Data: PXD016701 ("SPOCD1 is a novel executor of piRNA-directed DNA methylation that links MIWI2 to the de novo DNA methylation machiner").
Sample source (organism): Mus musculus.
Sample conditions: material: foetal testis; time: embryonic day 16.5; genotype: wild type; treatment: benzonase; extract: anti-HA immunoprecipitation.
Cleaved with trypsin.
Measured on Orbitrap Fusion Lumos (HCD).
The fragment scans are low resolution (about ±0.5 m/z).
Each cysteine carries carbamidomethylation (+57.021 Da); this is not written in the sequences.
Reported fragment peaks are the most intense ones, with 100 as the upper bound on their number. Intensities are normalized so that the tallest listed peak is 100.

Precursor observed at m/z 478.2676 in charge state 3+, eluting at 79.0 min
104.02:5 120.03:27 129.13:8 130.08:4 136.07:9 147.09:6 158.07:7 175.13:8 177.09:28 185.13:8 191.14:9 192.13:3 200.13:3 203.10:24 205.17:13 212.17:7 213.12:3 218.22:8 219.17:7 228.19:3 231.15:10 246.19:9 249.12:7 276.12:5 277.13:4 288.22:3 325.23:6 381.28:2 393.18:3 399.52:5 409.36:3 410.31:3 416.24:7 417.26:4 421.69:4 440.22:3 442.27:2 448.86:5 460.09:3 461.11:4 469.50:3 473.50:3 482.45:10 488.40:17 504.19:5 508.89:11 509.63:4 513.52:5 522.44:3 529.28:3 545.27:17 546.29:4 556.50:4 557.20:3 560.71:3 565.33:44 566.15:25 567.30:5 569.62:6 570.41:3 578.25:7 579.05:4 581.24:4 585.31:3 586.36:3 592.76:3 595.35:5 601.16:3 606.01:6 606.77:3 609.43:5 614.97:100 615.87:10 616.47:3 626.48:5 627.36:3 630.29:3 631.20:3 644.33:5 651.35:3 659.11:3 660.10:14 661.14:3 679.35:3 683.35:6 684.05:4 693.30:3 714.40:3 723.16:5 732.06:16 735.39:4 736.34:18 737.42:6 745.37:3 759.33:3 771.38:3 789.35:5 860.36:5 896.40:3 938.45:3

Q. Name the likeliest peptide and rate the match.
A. GFVLRDTVEQLR
Estimated probability: 99%

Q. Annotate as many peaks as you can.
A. 120.03 -> immonium F | 175.13 -> y1 | 177.09 -> a2 | 205.17 -> b2 | 288.22 -> y2 | 416.24 -> y3 | 508.89 -> y8 2+ | 545.27 -> y4 | 546.29 -> y4 13C | 565.33 -> y9 2+ | 614.97 -> y10 2+ | 644.33 -> y5 | 745.37 -> y6 | 789.35 -> b7 | 860.36 -> y7

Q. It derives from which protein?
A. Methionine--tRNA ligase, cytoplasmic (Mars1, Q68FL6), residues 379 to 390.

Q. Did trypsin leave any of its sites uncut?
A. After R5; 1 in total.

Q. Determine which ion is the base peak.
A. The ion y10 2+ gives the peak at m/z 614.97; it corresponds to the last 10 residues (VLRDTVEQLR), charge 2+.